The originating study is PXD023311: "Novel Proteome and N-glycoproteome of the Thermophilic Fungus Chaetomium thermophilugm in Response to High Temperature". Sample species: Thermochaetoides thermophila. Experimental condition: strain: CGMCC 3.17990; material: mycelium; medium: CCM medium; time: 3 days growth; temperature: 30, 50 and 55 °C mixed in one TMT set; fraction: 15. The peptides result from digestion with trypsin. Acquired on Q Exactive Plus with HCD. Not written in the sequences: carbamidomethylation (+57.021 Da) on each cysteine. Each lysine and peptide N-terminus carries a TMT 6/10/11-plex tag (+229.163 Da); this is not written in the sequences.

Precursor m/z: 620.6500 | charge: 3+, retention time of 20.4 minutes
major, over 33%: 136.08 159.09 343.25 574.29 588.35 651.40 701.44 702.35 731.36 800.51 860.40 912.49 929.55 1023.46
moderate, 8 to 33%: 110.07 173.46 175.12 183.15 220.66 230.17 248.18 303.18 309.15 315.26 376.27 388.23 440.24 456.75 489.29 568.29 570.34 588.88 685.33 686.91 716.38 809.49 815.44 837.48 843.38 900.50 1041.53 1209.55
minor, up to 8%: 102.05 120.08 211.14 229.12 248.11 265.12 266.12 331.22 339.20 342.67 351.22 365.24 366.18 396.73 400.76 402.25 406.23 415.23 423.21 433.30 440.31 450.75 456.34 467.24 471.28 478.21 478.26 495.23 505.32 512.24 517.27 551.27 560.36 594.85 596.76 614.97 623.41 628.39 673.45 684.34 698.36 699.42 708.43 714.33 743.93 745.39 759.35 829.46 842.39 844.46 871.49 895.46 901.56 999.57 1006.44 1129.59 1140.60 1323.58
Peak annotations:
102.05 → imm(E)
110.07 → imm(H)
136.08 → imm(Y)
159.09 → imm(W)
175.12 → y1
230.17 → tag ion
266.12 → internal QH
303.18 → y2
309.15 → internal PPN
315.26 → a1
343.25 → b1
366.18 → y5^2+
423.21 → y3-NH3
440.24 → y3
440.31 → b2
495.23 → internal PPNW
512.24 → y7^2+
551.27 → y4-NH3
568.29 → y4
596.76 → y8-NH3^2+
614.97 → precursor-NH3^3+
623.41 → a4
651.40 → b4
714.33 → y5-NH3
731.36 → y5
759.35 → y11^2+
809.49 → a5
837.48 → b5
842.39 → y6-H2O
843.38 → y6-NH3
860.40 → y6
1006.44 → y7-NH3
1023.46 → y7
1129.59 → b7
1209.55 → y8
1323.58 → y9
Rank 1: IPPNWYEYQHQR (prob. 99%)
Elemental formula: C84[13C]4H123N22[15N]O22; Monoisotopic mass: 1858.9318 Da; Error: -1.9 ppm; Explained intensity: 46%; Bond coverage: 11 of 11; Source protein: Putative 40S ribosomal protein (CTHT_0018890, G0S2Y0); Protein positions: 791-802; Organism: Chaetomium thermophilum; Neutral mass: 1858.928 Da; Residues whose order the peaks leave open: none